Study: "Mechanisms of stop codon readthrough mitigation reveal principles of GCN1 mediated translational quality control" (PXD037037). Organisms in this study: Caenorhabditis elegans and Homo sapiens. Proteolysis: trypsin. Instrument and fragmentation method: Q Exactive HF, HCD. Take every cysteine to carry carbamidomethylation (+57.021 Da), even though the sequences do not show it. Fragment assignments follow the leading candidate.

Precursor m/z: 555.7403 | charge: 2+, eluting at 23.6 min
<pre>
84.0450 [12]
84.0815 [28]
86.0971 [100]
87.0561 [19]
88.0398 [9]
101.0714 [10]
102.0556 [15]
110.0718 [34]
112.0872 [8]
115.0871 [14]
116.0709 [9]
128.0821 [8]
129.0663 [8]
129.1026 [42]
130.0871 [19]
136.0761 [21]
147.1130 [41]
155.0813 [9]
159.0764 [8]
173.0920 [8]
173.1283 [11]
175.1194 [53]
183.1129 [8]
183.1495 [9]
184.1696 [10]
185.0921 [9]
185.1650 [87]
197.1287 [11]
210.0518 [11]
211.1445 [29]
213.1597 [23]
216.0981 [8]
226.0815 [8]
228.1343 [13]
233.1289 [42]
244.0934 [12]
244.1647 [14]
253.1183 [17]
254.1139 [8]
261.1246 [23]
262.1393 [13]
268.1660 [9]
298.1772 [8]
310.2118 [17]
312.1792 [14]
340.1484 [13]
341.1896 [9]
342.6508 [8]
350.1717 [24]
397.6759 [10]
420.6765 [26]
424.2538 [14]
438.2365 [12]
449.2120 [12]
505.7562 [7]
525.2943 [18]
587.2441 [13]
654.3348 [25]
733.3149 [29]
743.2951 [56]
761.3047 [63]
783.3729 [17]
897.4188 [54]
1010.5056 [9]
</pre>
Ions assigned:
- y2, 253.12
- y3, 350.17
- b5, 587.24
- b7, 761.30
- b7-H2O, 743.30
- b8-H2O^2+, 420.68
- a2, 159.08
- a7, 733.31
- imm. E-H2O, 84.05
- imm. D, 88.04
- imm. E, 102.06
- imm. R-NH3, 112.09
- imm. Y, 136.08
What it could be:
1. ADRDESSPYA - 60%
Measured neutral mass: 1109.466 Da